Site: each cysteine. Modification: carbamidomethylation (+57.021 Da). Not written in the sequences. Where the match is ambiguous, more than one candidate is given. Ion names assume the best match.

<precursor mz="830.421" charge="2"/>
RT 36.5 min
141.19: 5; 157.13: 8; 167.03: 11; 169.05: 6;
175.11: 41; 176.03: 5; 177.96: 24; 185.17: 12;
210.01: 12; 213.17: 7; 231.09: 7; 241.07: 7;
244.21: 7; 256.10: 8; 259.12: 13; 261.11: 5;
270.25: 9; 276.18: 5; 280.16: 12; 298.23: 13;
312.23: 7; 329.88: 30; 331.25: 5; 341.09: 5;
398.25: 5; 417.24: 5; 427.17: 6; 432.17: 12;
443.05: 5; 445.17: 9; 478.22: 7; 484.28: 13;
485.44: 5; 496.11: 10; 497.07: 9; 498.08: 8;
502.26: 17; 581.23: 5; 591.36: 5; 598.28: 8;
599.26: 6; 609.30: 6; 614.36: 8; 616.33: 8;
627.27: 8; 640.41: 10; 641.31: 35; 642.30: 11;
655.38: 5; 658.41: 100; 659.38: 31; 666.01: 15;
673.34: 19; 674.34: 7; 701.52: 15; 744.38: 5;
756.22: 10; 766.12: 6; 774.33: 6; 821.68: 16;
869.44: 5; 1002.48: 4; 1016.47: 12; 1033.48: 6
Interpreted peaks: [(658.41, "y5"), (175.11, "y1"), (641.31, "y5-NH3"), (659.38, "y5 isotope"), (329.88, "b3"), (821.68, "prec-H2O++"), (666.01, "y11++"), (701.52, "y12++"), (259.12, "b2"), (432.17, "y3"), (1016.47, "y8-NH3"), (642.30, "y5-NH3 isotope"), (756.22, "b7-H2O or y6-NH3"), (640.41, "y5-H2O"), (496.11, "b5-H2O"), (627.27, "b6"), (157.13, "y1-H2O"), (231.09, "a2"), (312.23, "b3-H2O"), (241.07, "b2-H2O"), (1033.48, "y8"), (774.33, "b7"), (766.12, "y13++"), (609.30, "b6-H2O"), (427.17, "b4"), (331.25, "y2"), (1002.48, "b9")]
Candidate: EEAPSIFLDPETRR (0.99)
Modified residues: none
Formula: C72H114N20O25
Explained intensity: 59%
Taxon: Rattus norvegicus
Neutral mass: 1658.827 Da
Termini: one end was not made by the enzyme
Residues whose order the peaks leave open: S5-I6, L8-D9, P10-E11

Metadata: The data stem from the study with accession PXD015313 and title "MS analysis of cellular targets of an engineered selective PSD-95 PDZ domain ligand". Sample from Rattus norvegicus. Conditions of this sample: strain: Sprague-Dawley; material: brain lysate pull-down; extract: streptavidin pull-down, in-gel tryptic digest. Proteolysis: trypsin. Setup: Orbitrap Fusion Lumos, HCD. Fragment masses are of low resolution, good to about 0.5 m/z.